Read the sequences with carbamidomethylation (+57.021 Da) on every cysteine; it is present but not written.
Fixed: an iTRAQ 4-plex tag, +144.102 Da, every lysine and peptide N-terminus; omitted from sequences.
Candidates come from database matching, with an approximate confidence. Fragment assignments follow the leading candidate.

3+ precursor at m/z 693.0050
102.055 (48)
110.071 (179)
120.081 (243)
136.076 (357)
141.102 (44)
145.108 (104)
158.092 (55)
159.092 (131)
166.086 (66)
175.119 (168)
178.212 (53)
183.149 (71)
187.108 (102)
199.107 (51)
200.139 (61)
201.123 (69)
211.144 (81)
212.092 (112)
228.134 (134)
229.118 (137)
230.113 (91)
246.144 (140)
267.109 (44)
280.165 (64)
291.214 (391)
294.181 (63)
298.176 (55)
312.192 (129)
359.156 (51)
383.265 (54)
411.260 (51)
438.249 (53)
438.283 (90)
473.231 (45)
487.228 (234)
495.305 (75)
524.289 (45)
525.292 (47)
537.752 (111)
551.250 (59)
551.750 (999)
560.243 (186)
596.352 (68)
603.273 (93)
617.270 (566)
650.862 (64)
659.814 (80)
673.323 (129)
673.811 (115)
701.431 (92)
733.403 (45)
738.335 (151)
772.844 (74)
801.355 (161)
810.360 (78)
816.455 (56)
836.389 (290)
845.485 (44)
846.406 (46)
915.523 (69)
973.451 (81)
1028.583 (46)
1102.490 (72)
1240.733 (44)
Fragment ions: y2 +NL 246.144, b4 560.243, b5 +L 673.323, b6 +Y 836.389, b7 +H 973.451, b7²⁺ 487.228, b8 +E 1102.490, b8²⁺ 551.750, b9²⁺ +M 617.270, b10²⁺ +I 673.811, b11²⁺ +E 738.335, b13²⁺ +SG 810.360, y2-H2O 228.134, y2-NH3 229.118, b12-H2O²⁺ 772.844, b13-H2O²⁺ 801.355, int(HE) 267.109, E immonium 102.055, H immonium 110.071, Y immonium 136.076, whole tag 145.108
Sequence: EGNDLYHEMIESGVINL
Reliability: 99%
Alternative assignments: none
Modified residues: only the fixed ones | Elemental formula: C87[13C]3H141N22[15N]O31S | Precursor error: -1.1 ppm | Cleavages seen: 10 of 16 | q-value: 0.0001 | Taxon: Mus musculus | Measured neutral mass: 2075.993 Da

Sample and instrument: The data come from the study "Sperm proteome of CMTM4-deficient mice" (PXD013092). Species: Mus musculus. Conditions of this sample: material: sperm; itraq mix: Cmtm4 knockout and wild type. Digest: trypsin. Instrument: Q Exactive.